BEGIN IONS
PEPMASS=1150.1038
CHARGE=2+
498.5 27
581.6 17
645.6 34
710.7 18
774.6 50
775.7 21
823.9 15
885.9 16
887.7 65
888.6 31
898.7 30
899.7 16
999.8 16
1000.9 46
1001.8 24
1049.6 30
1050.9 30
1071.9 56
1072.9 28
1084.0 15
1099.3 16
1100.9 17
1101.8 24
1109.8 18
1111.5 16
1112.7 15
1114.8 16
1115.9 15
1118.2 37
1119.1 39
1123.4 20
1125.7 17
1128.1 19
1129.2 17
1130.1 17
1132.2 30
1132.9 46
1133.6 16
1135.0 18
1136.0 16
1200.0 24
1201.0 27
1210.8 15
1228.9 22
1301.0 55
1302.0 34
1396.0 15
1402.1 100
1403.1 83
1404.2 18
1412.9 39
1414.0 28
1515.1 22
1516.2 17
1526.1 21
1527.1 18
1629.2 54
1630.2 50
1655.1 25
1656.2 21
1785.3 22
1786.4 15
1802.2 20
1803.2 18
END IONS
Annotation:
645.6 → y5
774.6 → y6
887.7 → y7
1000.9 → y8
1071.9 → y9
1200.0 → y10
1301.0 → y11
1402.1 → y12
1515.1 → y13
1629.2 → y14
1785.3 → y16
1050.9 → y19^2
1114.8 → y20^2
898.7 → b9
999.8 → b10
1100.9 → b11
1228.9 → b12
1412.9 → b14
1526.1 → b15
1655.1 → b16
1802.2 → b17
1210.8 → b12-H2O
498.5 → y4 or b5-NH3
775.7 → y6+i
888.6 → y7+i
899.7 → b9+i
1001.8 → y8+i
1072.9 → y9+i
1302.0 → y11+i
1403.1 → y12+i
1414.0 → b14+i
1516.2 → y13+i
1527.1 → b15+i
1630.2 → y14+i
1656.2 → b16+i
1786.4 → y16+i
1803.2 → b17+i
Best candidate: AQGEEGVNITTQALLEM(+15.99)PLLR
Confidence: 99%
Theoretical neutral mass: 2298.1889 Da
Mass error: +1.8 ppm
Explained intensity: 68%
Bonds covered: 14 of 20

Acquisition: organism=Selaginella moellendorffii. Conditions of this sample: run type: fraction series; material: green tissue; extract: native protein extract, size exclusion chromatography; fraction: SEC fraction 20. Proteolytic enzyme: trypsin. Recorded on Orbitrap Fusion Lumos. Low-resolution MS/MS; allow 0.5 m/z on fragment masses.